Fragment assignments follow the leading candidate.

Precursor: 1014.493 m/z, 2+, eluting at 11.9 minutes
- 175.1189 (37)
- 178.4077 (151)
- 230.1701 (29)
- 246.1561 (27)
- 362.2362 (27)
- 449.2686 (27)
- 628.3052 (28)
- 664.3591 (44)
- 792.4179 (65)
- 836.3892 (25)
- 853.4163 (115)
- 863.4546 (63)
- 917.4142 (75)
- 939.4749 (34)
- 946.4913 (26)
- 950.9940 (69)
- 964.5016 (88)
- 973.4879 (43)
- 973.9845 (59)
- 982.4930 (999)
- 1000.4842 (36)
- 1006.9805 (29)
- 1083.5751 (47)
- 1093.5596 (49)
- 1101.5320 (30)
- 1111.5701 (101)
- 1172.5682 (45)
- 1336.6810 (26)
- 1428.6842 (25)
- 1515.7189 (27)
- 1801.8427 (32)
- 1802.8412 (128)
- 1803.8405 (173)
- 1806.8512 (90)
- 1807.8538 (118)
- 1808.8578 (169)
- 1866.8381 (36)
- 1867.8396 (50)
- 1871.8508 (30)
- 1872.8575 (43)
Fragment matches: 175.1189 = y1, 362.2362 = b1, 449.2686 = b2, 628.3052 = y6-CH4SO, 664.3591 = b5, 792.4179 = b6, 853.4163 = y8-CH4SO, 863.4546 = b7, 917.4142 = y8, 946.4913 = b8-H2O, 964.5016 = b8, 982.4930 = precursor-CH4SO(2+), 1000.4842 = y9-CH4SO, 1083.5751 = a9, 1093.5596 = b9-H2O, 1101.5320 = y10-CH4SO, 1111.5701 = b9, 1172.5682 = y11-CH4SO, 1336.6810 = b11, 1428.6842 = y14-CH4SO, 1515.7189 = y15-CH4SO
Possible peptides: {"[+304.2071]-GSSGAQATFPQGPSM[+15.9949]ER": "99%"}
Modifications: a TMTpro tag on the N-terminus and oxidation on M15
Chemical formula: C78[13C]7H135N23[15N]2O30S
Monoisotopic mass: 2026.9703 Da
Explained intensity: 60%
Cleavages seen: 9 of 16
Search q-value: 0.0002
Observed mass: 2026.971 Da
Stretches of unproven order: S3-A5, P10-Q11, G12-E16

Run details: Origin (species): Homo sapiens. HCT116 NP-40 lysates treated 30 min with 1 mM metabolite or water, heated 48-58 °C, soluble fraction pooled, SP3 trypsin/LysC digestion, TMTpro labelling, basic RP fractionation (12 fractions), nanoLC-MS/MS on Orbitrap Fusion Lumos, HCD MS2. Conditions of this sample: strain: HCT116; material: cell lysate; extract: soluble fraction after 48-58 °C heat gradient; multiplexed treatments: water control, O-acetyl-ADP-ribose, ADP-ribose, nicotinamide, NAD, AMP (1 mM each). Protease used: trypsin. The mass spectrometer used was Orbitrap Fusion Lumos, with HCD as the fragmentation method.